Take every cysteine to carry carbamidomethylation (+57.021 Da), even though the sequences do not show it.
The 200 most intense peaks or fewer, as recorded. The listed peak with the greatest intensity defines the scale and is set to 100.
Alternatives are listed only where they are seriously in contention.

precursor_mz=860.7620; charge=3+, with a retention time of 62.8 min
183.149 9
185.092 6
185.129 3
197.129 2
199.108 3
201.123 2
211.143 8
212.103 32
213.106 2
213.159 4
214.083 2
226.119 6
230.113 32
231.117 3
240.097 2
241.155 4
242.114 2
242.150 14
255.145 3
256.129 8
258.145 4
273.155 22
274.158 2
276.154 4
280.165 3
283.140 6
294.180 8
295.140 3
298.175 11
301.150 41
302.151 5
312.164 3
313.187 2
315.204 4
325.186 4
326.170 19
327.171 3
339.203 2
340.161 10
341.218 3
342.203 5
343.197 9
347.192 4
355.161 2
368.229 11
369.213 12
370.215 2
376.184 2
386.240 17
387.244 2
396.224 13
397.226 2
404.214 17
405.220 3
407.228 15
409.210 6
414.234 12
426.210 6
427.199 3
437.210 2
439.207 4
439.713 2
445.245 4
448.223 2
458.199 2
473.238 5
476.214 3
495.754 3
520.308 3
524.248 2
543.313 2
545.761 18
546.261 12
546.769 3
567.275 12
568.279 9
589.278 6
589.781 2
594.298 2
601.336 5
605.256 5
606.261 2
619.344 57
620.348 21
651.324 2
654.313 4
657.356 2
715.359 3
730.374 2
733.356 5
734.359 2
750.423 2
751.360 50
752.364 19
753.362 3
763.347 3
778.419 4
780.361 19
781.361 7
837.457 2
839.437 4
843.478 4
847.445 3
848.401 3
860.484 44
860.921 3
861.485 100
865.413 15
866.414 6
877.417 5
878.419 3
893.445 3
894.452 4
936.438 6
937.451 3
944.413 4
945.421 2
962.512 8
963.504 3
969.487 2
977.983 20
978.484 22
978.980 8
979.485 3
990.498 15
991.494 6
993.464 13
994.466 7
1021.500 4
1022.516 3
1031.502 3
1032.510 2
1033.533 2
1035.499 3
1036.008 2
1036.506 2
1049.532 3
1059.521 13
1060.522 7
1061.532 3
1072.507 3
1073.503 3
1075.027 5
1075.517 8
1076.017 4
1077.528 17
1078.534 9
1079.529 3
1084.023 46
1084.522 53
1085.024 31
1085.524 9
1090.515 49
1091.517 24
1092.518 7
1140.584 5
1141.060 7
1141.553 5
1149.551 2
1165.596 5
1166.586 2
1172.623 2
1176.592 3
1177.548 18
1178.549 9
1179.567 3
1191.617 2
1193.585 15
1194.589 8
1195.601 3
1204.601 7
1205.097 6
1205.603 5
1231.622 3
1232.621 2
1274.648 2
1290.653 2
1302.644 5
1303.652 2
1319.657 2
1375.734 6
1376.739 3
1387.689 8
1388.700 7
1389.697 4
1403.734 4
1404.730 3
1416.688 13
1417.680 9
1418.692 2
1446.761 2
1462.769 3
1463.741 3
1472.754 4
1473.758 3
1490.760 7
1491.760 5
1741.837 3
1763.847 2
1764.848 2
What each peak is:
internal LP-CO	183.149
internal SP	185.092
internal AL	185.129
internal LS	201.123
internal LP	211.143
b3-H2O	212.103
b3-H2O 13C	213.106
internal PAG	226.119
b3	230.113
b3 13C	231.117
internal SPG	242.114
internal GAL	242.150
y2-H2O	258.145
a4	273.155
a4 13C	274.158
y2	276.154
internal PLS-H2O	280.165
b4-H2O	283.140
internal PLS	298.175
b4	301.150
b4 13C	302.151
internal LPD	326.170
internal LPD 13C	327.171
internal GALP	339.203
internal PGAN	340.161
internal TGAL	343.197
y3	347.192
internal PAGE	355.161
y7++	376.184
a5	386.240
a5 13C	387.244
b5-H2O	396.224
b5-H2O 13C	397.226
y4	404.214
y4 13C	405.220
b5	414.234
internal PDGR	426.210
internal PSYGA	476.214
b11-NH3++	495.754
internal PGANPS	524.248
y11++	545.761
y11++ 13C	546.261
y5	567.275
y5 13C	568.279
y12++	589.278
y12++ 13C	589.781
internal PDGRPA	594.298
internal PSYGAE	605.256
internal PSYGAE 13C	606.261
y6	654.313
y7-H2O	733.356
y7-H2O 13C	734.359
y7	751.360
y7 13C	752.364
y7 13C2	753.362
b9	839.437
y9	936.438
y20++	977.983
y20++ 13C	978.484
y20++ 13C2	978.980
y20++ 13C3	979.485
b11-NH3	990.498
b11-NH3 13C	991.494
y10	993.464
y10 13C	994.466
y21++	1035.499
y21++ 13C	1036.008
y21++ 13C2	1036.506
y11-H2O	1072.507
y11-H2O 13C	1073.503
y22-H2O++	1075.027
y22-NH3++	1075.517
y22-NH3++ 13C	1076.017
y22++	1084.023
y22++ 13C	1084.522
y22++ 13C2	1085.024
y22++ 13C3	1085.524
y11	1090.515
y11 13C	1091.517
y11 13C2	1092.518
a13	1165.596
y12	1177.548
y12 13C	1178.549
b13	1193.585
b13 13C	1194.589
b13 13C2	1195.601
y25++	1204.601
y25++ 13C	1205.097
y25++ 13C2	1205.603
b14	1290.653
a15	1375.734
a15 13C	1376.739
y14	1387.689
y14 13C	1388.700
y14 13C2	1389.697
b15	1403.734
b15 13C	1404.730
a16	1462.769
b16-H2O	1472.754
b16-H2O 13C	1473.758
b16	1490.760
b16 13C	1491.760
y18	1741.837
Putative IDs:
* ATGALPDGRPAGEPLSPGANPSYGAEK, 0.99
Modified residues: none | Formula: C111H174N32O39 | Monoisotopic mass: 2579.2616 Da | Precursor mass error: +1.0 ppm | Intensity explained: 61% | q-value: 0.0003 | Measured neutral mass: 2579.264 Da

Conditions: Sample details: organism: human gut metagenome; material: feces. The protease used was trypsin. The mass spectrometer used for acquisition was Q Exactive HF.